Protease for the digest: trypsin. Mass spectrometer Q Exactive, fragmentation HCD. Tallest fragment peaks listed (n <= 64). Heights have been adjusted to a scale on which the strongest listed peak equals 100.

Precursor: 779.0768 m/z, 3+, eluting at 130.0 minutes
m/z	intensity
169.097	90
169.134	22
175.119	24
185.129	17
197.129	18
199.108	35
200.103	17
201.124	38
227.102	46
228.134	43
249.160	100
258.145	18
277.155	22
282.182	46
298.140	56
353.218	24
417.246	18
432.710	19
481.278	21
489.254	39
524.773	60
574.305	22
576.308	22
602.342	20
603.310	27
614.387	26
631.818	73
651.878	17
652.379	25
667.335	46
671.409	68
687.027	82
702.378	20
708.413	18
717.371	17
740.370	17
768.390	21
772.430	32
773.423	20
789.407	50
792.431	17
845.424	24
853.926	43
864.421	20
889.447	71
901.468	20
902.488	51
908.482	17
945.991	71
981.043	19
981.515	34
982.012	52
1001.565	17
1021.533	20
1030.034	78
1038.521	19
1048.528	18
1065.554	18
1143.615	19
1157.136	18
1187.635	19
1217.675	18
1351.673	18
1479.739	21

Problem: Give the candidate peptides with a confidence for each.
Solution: YLPALAQVQAELMDRFNVEK (99%)

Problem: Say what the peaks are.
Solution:
249.160: a2
258.145: y2-18
277.155: b2
282.182: int LPA
353.218: int PALA
481.278: int PALAQ
576.308: y9(2+)
631.818: y10-18(2+)
667.335: y11-18(2+)
687.027: y18(3+)
740.370: y12(2+)
792.431: y6
845.424: y14-17(2+)
853.926: y14(2+)
889.447: y15(2+)
945.991: y16(2+)
981.515: y17(2+)
982.012: y17(2+) isotope
1021.533: b18-18(2+)
1030.034: y18(2+)
1038.521: y8
1351.673: y11
1479.739: y12
Likely interfering peptide: C[Carbamidomethyl]HRPLAEIAVDAVLSVADLER/3 at m/z 778.75, with y1 175.119, y3 417.246, y5 603.310, y6 702.378, y7 789.407, b7 864.421, y9 1001.565, y11 1187.635